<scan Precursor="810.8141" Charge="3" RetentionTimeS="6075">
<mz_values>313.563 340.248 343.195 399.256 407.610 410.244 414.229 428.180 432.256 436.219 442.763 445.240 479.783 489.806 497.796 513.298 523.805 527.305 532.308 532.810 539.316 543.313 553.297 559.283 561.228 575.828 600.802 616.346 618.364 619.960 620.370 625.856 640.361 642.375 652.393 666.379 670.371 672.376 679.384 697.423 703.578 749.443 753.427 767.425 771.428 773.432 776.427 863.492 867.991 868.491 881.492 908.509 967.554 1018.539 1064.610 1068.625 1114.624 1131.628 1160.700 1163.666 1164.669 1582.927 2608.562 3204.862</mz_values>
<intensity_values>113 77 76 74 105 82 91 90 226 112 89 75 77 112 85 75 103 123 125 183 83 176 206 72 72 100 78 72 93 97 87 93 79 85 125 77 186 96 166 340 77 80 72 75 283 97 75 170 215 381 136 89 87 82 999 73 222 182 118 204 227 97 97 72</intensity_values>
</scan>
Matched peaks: 343.195 [b(3)], 414.229 [internal QTLA], 445.240 [internal PVTF], 523.805 [y(9)-H2O²⁺], 527.305 [b(5)], 532.810 [y(9)²⁺], 559.283 [internal PVTFN], 620.370 [y(5)], 666.379 [y(12)-H2O²⁺], 697.423 [b(7)], 767.425 [y(6)], 863.492 [b(9)-H2O], 868.491 [y(7)], 881.492 [b(9)], 967.554 [y(8)], 1064.610 [y(9)], 1163.666 [y(10)], 1164.669 [y(10)+i]
First choice: LQTLAGLPSISSVVPVTFNLVFK, strong
Modifications: none | Mass error: +11.1 ppm | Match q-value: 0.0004 | Order not fixed by the main ion series: L1-T3, L4-A5, G6-L7, P8-S9, I10-V13, N19-K23

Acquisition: Proteolysis: trypsin. Instrument used: timsTOF Pro.